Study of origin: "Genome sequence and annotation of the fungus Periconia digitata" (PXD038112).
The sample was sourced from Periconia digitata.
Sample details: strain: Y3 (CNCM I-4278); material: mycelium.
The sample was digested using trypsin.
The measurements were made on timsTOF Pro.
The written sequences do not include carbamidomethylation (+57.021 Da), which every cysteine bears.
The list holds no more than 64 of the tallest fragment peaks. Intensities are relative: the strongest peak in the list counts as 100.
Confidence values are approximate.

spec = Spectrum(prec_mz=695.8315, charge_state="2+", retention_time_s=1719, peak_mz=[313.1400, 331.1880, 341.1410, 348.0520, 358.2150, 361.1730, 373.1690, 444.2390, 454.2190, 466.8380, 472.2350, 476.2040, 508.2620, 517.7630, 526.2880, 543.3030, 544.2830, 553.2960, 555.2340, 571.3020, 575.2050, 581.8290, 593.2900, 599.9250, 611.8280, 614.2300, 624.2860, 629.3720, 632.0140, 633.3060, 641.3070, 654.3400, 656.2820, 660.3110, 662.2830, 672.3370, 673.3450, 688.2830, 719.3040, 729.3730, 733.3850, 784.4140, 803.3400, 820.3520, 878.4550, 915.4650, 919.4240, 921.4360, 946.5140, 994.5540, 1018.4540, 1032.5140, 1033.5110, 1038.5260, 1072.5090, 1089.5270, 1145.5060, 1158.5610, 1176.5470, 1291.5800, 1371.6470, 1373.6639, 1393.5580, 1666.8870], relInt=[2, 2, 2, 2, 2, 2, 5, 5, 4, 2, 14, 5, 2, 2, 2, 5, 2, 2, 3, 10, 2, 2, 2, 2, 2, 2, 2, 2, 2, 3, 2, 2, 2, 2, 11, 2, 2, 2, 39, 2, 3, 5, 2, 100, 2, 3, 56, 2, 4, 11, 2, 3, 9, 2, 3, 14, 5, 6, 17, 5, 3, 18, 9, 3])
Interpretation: VDSGLVTGWDDAR (prob. 99%)
Mass error: -2.9 ppm
Intensity explained: 71%
Backbone bonds with an ion: 11 of 12
Protein match: glutamate--tRNA ligase (PDIGIT_LOCUS3067, A0A9W4XIS9)
Position in protein: 430-442
Organism: Periconia digitata
Measured neutral mass: 1389.648 Da
Peptide ends: one end was not made by the enzyme
Order taken from the database: A12-R13
Annotated peaks: 361.1730 is y3+ | 476.2040 is y4+ | 662.2830 is y5+ | 719.3040 is y6+ | 820.3520 is y7+ | 919.4240 is y8+ | 1032.5140 is y9+ | 1089.5270 is y10+ | 1176.5470 is y11+ | 1291.5800 is y12+ | 472.2350 is b5+ | 571.3020 is b6+ | 729.3730 is b8+ | 915.4650 is b9+ | 1145.5060 is b11+ | 803.3400 is y7-NH3+ | 1072.5090 is y10-NH3+ | 1158.5610 is y11-H2O+ | 341.1410 is b4-H2O+ | 454.2190 is b5-H2O+ | 553.2960 is b6-H2O+ | 654.3400 is b7-H2O+ | 444.2390 is a5+ | 373.1690 is internal-DSGL